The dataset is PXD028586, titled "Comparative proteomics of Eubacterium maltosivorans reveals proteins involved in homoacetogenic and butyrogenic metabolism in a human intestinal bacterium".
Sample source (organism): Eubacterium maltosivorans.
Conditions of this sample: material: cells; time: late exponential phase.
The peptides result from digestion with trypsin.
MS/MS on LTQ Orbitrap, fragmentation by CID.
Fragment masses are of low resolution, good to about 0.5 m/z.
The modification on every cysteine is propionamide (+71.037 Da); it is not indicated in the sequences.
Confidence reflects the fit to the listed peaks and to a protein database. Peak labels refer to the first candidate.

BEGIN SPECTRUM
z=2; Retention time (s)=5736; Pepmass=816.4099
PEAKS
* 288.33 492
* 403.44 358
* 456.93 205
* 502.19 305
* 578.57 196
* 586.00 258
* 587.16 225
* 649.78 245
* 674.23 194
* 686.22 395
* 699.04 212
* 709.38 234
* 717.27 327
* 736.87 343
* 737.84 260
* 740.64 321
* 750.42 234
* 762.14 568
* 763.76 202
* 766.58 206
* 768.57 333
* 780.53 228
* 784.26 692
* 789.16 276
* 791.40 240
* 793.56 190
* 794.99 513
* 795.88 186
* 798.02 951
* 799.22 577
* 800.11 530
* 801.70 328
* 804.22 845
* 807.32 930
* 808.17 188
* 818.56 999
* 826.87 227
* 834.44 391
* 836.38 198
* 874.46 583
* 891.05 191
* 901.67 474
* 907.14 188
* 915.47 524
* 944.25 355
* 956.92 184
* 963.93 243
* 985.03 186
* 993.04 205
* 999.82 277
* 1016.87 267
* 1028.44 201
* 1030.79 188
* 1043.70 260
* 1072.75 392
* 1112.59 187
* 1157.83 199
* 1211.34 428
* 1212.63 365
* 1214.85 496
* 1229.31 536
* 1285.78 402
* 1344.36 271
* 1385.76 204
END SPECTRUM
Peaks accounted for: y2 = 288.33, y3 = 403.44, y4 = 502.19, b7 = 717.27, y7 = 801.70, precursor-H2O^2+ = 807.32, y8 = 915.47, y9 = 1028.44, b11-H2O = 1112.59, y10 = 1157.83, y11 = 1214.85, y12 = 1285.78
First choice: NTMAGELNGELVDIR - 99%
Modifications: none | Elemental formula: C67H114N20O25S | Calculated mass: 1630.7985 Da | Precursor mass error: +4.2 ppm | Backbone bonds with an ion: 9 of 14 | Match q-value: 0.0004 | Source protein: Threonine--tRNA ligase (thrS, A0A4P9C758) | Location: 33-47 | Protein's organism: Eubacterium maltosivorans | Neutral mass: 1630.805 Da | Order taken from the database: N1-M3, G9-L11, I14-R15